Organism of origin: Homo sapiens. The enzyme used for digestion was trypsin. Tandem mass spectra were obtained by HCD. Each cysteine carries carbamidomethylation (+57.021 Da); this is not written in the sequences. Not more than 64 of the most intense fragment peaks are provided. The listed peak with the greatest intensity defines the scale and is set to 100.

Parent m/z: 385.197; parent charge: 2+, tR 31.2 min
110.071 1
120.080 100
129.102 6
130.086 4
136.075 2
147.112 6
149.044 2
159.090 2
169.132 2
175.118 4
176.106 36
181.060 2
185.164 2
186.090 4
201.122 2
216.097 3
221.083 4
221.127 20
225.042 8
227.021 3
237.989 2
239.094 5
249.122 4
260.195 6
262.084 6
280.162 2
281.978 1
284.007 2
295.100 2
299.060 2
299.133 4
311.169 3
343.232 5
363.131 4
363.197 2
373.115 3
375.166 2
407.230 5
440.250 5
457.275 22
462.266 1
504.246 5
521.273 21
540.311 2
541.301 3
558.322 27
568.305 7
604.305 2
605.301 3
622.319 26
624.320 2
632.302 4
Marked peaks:
147.112,y1
260.195,y2
407.230,y3
521.273,y4
622.319,y5
249.122,b2
129.102,y1-18
130.086,y1-17
343.232,y3-64
457.275,y4-64
504.246,y4-17
558.322,y5-64
604.305,y5-18
221.127,a2
216.097,int TN
262.084,int NM[Oxidation]
363.131,int TNM[Oxidation]
375.166,int NM[Oxidation]L
120.080,F immonium
Top candidate: FTNM[Oxidation]LK
Estimated probability: 0.99
Also possible: none in contention
Modifications: oxidation on M4
Formula: C34H56N8O10S
Bonds covered: 5 of 5
Protein match: Chromatin target of PRMT1 protein (CHTOP, Q9Y3Y2)
Position in protein: 23-28
Protein's organism: Homo sapiens